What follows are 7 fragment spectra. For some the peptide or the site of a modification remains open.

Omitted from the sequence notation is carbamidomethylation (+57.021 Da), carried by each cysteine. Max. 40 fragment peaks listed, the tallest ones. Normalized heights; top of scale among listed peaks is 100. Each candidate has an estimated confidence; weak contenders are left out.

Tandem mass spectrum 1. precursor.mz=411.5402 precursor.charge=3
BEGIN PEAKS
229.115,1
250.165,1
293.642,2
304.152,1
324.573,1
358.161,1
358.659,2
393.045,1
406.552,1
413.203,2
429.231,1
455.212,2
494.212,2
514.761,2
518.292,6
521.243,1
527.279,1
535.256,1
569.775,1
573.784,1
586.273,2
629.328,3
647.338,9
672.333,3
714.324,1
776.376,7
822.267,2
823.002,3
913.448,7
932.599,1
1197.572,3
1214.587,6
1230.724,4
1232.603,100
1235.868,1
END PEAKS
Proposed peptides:
1. RYHEEK(+86.04)ER, 85%
Modified residues: hydroxyisobutyrylation on K6; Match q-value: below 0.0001; Observed mass: 1231.599 Da; Residues whose order the peaks leave open: R1-Y2, K6-R8
Identified fragments: parent at 1232.603, y4 at 647.338, y5 at 776.376, y6 at 913.448, y3 at 518.292, y4-H2O at 629.328, b4²⁺ at 293.642, b4 at 586.273, b5²⁺ at 358.161, b7-NH3²⁺ at 521.243, b3²⁺ at 229.115, a3 at 429.231

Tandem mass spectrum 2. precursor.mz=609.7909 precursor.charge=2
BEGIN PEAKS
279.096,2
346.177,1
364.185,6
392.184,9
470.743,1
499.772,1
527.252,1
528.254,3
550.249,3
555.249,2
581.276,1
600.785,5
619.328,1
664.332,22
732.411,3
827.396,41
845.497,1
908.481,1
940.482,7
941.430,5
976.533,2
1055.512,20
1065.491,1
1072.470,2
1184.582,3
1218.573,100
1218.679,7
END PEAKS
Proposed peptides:
1. YDLYGK(+86.04)DMK, 60%
2. YDLYGKDMK(+86.04), 5%
Observed mass: 1217.567 Da
Identified fragments (first sequence): parent at 1218.573, y6 at 827.396, y5 at 664.332, y8 at 1055.512, b3 at 392.184, y7 at 940.482, a3 at 364.185, b7 at 941.430, parent-H2O²⁺ at 600.785, y8²⁺ at 528.254, int YGK(+86.04)D at 550.249, b8 at 1072.470, b2 at 279.096, b4 at 555.249, y7²⁺ at 470.743, a4 at 527.252

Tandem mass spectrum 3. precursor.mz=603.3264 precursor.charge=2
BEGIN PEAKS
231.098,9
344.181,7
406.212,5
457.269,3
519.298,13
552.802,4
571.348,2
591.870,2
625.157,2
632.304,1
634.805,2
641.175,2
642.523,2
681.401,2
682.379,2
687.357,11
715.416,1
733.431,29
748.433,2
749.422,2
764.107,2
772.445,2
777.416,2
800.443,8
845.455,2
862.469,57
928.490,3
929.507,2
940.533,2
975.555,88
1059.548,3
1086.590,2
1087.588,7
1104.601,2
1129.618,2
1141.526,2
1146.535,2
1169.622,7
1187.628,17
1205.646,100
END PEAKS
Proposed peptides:
1. TEIEK(+86.04)LQMK, 90%
Modified residues: hydroxyisobutyrylation on K5; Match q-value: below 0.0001; Observed mass: 1204.638 Da; Residues whose order the peaks leave open: none
Identified fragments: parent at 1205.646, y7 at 975.555, y6 at 862.469, y5 at 733.431, y4 at 519.298, b5 at 687.357, b2 at 231.098, b6 at 800.443, b3 at 344.181, y3 at 406.212, y8²⁺ at 552.802, b8 at 1059.548, b7 at 928.490, int IEK(+86.04) at 457.269, y8 at 1104.601, a6 at 772.445, y6-NH3 at 845.455, y8-H2O at 1086.590

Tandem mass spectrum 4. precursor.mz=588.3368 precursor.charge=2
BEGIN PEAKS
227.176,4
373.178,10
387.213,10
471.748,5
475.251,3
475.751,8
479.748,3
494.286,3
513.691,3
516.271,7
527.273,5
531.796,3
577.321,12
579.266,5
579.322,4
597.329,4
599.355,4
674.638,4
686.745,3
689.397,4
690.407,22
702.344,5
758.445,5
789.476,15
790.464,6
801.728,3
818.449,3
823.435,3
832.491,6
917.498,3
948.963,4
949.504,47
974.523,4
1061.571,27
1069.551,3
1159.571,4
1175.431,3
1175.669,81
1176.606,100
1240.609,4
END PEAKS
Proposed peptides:
1. LLCVIK(+86.04)DTK, 60%
2. LLCVIKDTK(+86.04), 30%
Observed mass: 1174.659 Da
Identified fragments (first sequence): parent at 1175.669, y7 at 949.504, y5 at 690.407, y6 at 789.476, y4 at 577.321, b3 at 387.213, b2 at 227.176, b5 at 599.355, y7²⁺ at 475.251, y8²⁺ at 531.796

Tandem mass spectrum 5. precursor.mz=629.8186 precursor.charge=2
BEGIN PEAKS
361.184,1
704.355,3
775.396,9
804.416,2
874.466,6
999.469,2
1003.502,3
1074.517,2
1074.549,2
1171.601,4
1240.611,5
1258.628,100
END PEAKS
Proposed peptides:
1. SPAEVAEK(+86.04)ADR, 90%
Modified residues: hydroxyisobutyrylation on K8; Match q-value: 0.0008; Observed mass: 1257.623 Da; Specificity: one end was not made by the enzyme; Residues whose order the peaks leave open: E7-K8, A9-R11
Identified fragments: parent at 1258.628, y6 at 775.396, y7 at 874.466, y10 at 1171.601, y5 at 704.355, y8 at 1003.502, y9 at 1074.549, y3 at 361.184

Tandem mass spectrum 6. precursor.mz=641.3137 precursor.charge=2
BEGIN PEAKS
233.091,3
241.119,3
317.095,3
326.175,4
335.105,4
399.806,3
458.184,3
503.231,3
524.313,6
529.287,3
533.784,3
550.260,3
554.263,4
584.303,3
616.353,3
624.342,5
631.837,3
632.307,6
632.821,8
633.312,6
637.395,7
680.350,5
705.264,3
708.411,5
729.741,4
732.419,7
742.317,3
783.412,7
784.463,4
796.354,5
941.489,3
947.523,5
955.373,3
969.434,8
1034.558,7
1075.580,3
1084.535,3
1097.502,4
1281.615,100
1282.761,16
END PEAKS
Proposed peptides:
1. CSSYFLK(+86.04)YK, 35%
2. CSSYFLKYK(+86.04), 5%
Observed mass: 1280.613 Da
Identified fragments (first sequence): y4 at 637.395, y7 at 1034.558, y3 at 524.313, parent-H2O²⁺ at 632.307, y6 at 947.523, y5 at 784.463, b3 at 335.105, b3-H2O at 317.095

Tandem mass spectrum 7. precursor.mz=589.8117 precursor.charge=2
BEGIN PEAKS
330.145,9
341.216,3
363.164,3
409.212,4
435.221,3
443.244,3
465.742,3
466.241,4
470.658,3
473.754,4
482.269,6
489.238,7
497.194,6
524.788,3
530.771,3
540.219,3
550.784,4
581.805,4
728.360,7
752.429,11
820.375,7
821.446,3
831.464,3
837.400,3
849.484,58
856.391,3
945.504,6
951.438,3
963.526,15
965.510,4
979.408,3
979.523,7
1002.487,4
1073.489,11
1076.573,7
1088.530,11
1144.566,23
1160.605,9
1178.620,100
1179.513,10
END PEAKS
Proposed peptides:
1. TNNPSK(+86.04)YIR, 90%
Modified residues: hydroxyisobutyrylation on K6; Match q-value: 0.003; Observed mass: 1177.609 Da; Residues whose order the peaks leave open: T1-N2, S5-K6, Y7-R9
Identified fragments: parent at 1178.620, y6 at 849.484, y7 at 963.526, y5 at 752.429, b3 at 330.145, b6 at 728.360, b5-NH3 at 497.194, y7²⁺ at 482.269, y7-NH3²⁺ at 473.754, y8-NH3²⁺ at 530.771, y6-H2O at 831.464

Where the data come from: The analysed material came from Mus musculus. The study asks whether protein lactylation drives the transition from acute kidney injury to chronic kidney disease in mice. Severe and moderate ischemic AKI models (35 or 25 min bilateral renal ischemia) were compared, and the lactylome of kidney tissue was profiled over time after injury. Enzyme: trypsin. Acquired on timsTOF Pro. Fragments with a clear isotope pattern were recalculated as singly charged ions.